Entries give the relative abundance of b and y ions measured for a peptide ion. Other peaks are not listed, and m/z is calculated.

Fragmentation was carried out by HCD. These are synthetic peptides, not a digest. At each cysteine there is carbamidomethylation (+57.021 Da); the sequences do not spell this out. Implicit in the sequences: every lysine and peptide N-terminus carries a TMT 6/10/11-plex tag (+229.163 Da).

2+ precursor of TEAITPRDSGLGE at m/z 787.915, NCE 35
1. 148.060; 6.0 "y1"
2. 205.082; 20.0 "y2"
3. 318.166; 4.0 "y3"
4. 331.218; 39.0 "b1"
5. 375.187; 2.0 "y4"
6. 460.260; 57.0 "b2"
7. 462.219; 2.0 "y5"
8. 499.795; 18.0 "b7²⁺"
9. 531.298; 56.0 "b3"
10. 557.309; 58.0 "b8²⁺"
11. 577.246; 1.0 "y6"
12. 600.825; 8.0 "b9²⁺"
13. 629.335; 12.0 "b10²⁺"
14. 644.382; 65.0 "b4"
15. 685.878; 15.0 "b11²⁺"
16. 714.388; 27.0 "b12²⁺"
17. 733.348; 3.0 "y7"
18. 745.429; 100.0 "b5"
19. 830.400; 44.0 "y8"
20. 842.482; 1.0 "b6"
21. 931.448; 30.0 "y9"
22. 1044.532; 27.0 "y10"
23. 1113.610; 1.0 "b8"
24. 1115.569; 57.0 "y11"
25. 1244.612; 39.0 "y12"
26. 1257.664; 1.0 "b10"

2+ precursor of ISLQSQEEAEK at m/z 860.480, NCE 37
1. 343.254; 92.0 "b1"
2. 376.276; 100.0 "y1"
3. 430.286; 99.0 "b2"
4. 505.318; 40.0 "y2"
5. 543.370; 54.0 "b3"
6. 576.355; 67.0 "y3"
7. 671.429; 75.0 "b4"
8. 705.398; 43.0 "y4"
9. 758.461; 26.0 "b5"
10. 834.441; 36.0 "y5"
11. 886.520; 24.0 "b6"
12. 962.499; 22.0 "y6"
13. 1015.562; 35.0 "b7"
14. 1049.531; 63.0 "y7"
15. 1144.605; 41.0 "b8"
16. 1177.590; 30.0 "y8"
17. 1215.642; 20.0 "b9"
18. 1290.674; 19.0 "y9"
19. 1344.684; 24.0 "b10"
20. 1377.706; 54.0 "y10"

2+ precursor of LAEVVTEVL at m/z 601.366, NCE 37
1. 132.102; 6.0 "y1"
2. 231.170; 15.0 "y2"
3. 343.254; 11.0 "b1"
4. 414.291; 8.0 "b2"
5. 543.334; 56.0 "b3"
6. 642.402; 100.0 "b4"
7. 741.471; 45.0 "b5"
8. 842.518; 19.0 "b6"
9. 971.561; 25.0 "b7"

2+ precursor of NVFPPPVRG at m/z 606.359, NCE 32
1. 232.140; 3.0 "y2"
2. 344.213; 48.0 "b1"
3. 428.262; 3.0 "y4"
4. 443.282; 45.0 "b2"
5. 525.314; 9.0 "y5"
6. 568.843; 25.0 "b8²⁺"
7. 590.350; 100.0 "b3"
8. 622.367; 80.0 "y6"
9. 687.403; 8.0 "b4"
10. 769.436; 46.0 "y7"
11. 868.504; 23.0 "y8"
12. 980.577; 5.0 "b7"

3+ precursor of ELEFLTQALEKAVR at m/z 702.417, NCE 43
1. 175.119; 81.0 "y1"
2. 274.187; 9.0 "y2"
3. 345.224; 14.0 "y3"
4. 351.745; 32.0 "y4²⁺"
5. 359.213; 82.0 "b1"
6. 416.266; 4.0 "y5²⁺"
7. 472.297; 34.0 "b2"
8. 508.327; 9.0 "y7²⁺"
9. 572.356; 8.0 "y8²⁺"
10. 601.339; 100.0 "b3"
11. 622.880; 12.0 "y9²⁺"
12. 679.422; 7.0 "y10²⁺"
13. 748.408; 81.0 "b4"
14. 752.956; 11.0 "y11²⁺"
15. 817.477; 8.0 "y12²⁺"
16. 831.525; 11.0 "y5"
17. 861.492; 29.0 "b5"
18. 874.019; 10.0 "y13²⁺"
19. 881.014; 7.0 "b11²⁺"
20. 916.532; 6.0 "b12²⁺"
21. 962.540; 11.0 "b6"
22. 966.066; 10.0 "b13²⁺"
23. 1015.646; 16.0 "y7"
24. 1090.598; 6.0 "b7"
25. 1143.705; 9.0 "y8"
26. 1161.635; 6.0 "b8"
27. 1244.752; 14.0 "y9"
28. 1274.719; 2.0 "b9"
29. 1357.836; 5.0 "y10"
30. 1403.762; 1.0 "b10"
31. 1504.905; 2.0 "y11"

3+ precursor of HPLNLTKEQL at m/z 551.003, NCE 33
1. 289.187; 18.2 "b3²⁺"
2. 346.208; 100.0 "b4²⁺"
3. 367.229; 81.8 "b1"
4. 402.750; 27.3 "b5²⁺"
5. 577.366; 18.2 "b3"
6. 631.903; 27.3 "b7²⁺"
7. 691.409; 18.2 "b4"
8. 696.424; 27.3 "b8²⁺"
9. 746.461; 27.3 "y4"
10. 847.509; 27.3 "y5"
11. 960.593; 9.1 "y6"
12. 1074.636; 9.1 "y7"

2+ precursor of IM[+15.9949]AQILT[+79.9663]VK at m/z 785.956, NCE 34
1. 343.254; 70.0 "b1"
2. 376.276; 100.0 "y1"
3. 475.344; 72.0 "y2"
4. 490.290; 12.0 "b2"
5. 561.327; 10.0 "b3"
6. 689.385; 21.0 "b4"
7. 802.469; 18.0 "b5"
8. 915.553; 12.0 "b6"

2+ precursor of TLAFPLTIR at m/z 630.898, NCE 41
1. 175.119; 53.0 "y1"
2. 288.203; 8.0 "y2"
3. 331.218; 31.0 "b1"
4. 389.251; 6.0 "y3"
5. 444.302; 26.0 "b2"
6. 515.339; 72.0 "b3"
7. 599.388; 22.0 "y5"
8. 662.407; 100.0 "b4"
9. 746.456; 11.0 "y6"
10. 759.460; 4.0 "b5"
11. 817.493; 19.0 "y7"
12. 872.544; 12.0 "b6"
13. 930.577; 21.0 "y8"
14. 973.592; 6.0 "b7"

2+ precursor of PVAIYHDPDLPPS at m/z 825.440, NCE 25
1. 203.103; 10.0 "y2"
2. 300.155; 100.0 "y3"
3. 413.239; 3.0 "y4"
4. 426.291; 1.0 "b2"
5. 497.328; 1.0 "b3"
6. 513.284; 6.0 "b7²⁺"
7. 561.811; 1.0 "b8²⁺"
8. 610.413; 4.0 "b4"
9. 619.324; 6.0 "b9²⁺"
10. 625.319; 5.0 "y6"
11. 675.866; 7.0 "b10²⁺"
12. 724.393; 3.0 "b11²⁺"
13. 773.476; 4.0 "b5"
14. 910.535; 3.0 "b6"
15. 1025.562; 8.0 "b7"
16. 1237.641; 3.0 "b9"
17. 1350.725; 6.0 "b10"

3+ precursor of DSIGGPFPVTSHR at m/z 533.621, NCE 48
1. 175.119; 72.0 "y1"
2. 312.178; 9.0 "y2"
3. 345.197; 30.0 "b1"
4. 348.693; 1.0 "y6²⁺"
5. 399.210; 9.0 "y3"
6. 432.229; 66.0 "b2"
7. 500.258; 33.0 "y4"
8. 545.313; 27.0 "b3"
9. 584.317; 2.0 "y11²⁺"
10. 599.326; 17.0 "y5"
11. 602.335; 53.0 "b4"
12. 659.356; 100.0 "b5"
13. 696.379; 35.0 "y6"
14. 756.409; 3.0 "b6"
15. 843.447; 4.0 "y7"
16. 903.477; 2.0 "b7"